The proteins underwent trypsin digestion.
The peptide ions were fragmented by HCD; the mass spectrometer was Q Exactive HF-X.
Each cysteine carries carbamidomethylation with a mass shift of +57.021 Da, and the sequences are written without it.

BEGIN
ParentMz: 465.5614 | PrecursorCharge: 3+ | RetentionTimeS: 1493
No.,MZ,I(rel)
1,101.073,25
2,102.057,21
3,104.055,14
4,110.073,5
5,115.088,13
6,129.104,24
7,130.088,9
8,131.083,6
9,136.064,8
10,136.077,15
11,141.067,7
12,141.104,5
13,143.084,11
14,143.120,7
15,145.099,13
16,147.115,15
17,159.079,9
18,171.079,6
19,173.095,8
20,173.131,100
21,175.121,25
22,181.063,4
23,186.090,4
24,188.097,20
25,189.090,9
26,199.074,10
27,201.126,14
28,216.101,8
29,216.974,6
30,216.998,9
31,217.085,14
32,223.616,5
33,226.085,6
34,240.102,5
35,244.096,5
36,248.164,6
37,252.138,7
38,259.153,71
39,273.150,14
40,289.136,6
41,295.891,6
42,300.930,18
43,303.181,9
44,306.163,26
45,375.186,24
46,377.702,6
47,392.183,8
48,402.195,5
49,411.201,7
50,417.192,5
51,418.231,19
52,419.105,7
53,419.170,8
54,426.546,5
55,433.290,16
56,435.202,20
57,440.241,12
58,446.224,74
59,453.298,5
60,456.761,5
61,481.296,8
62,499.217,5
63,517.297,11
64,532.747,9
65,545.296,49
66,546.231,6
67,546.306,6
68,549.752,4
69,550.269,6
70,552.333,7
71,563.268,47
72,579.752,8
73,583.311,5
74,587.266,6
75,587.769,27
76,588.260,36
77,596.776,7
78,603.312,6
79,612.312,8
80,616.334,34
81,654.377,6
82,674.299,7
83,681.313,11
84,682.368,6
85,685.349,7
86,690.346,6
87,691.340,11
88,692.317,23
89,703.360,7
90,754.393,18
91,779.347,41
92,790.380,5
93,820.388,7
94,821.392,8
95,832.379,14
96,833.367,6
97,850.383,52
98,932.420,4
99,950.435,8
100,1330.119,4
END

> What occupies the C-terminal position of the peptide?
R, arginine.

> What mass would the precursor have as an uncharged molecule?
1393.662 Da, the result of (m/z minus 1.00728) times 3.

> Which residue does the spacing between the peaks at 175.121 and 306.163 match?
For a gap of 131.042, the match is methionine (M), with residue mass 131.040.

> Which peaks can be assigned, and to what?
175.12: y1
306.16: y2
563.27: y4
692.32: y5
779.35: y6
850.38: y7
375.19: b3
188.10: b3^2
446.22: b4
223.62: b4^2
545.30: b5
273.15: b5^2
616.33: b6
703.36: b7
289.14: y2-17
674.30: y5-18
832.38: y7-18
932.42: y8-17
481.30: b5-64
552.33: b6-64
685.35: b7-18
418.23: a4
517.30: a5
101.07: immonium Q
102.06: immonium E
104.06: immonium M

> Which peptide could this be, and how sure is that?
1. RAM[Oxidation]AVASEQEMR [secure]

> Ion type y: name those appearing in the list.
y1, y2, y4, y5, y6 and y7.

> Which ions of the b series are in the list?
b3, b4, b5, b6 and b7.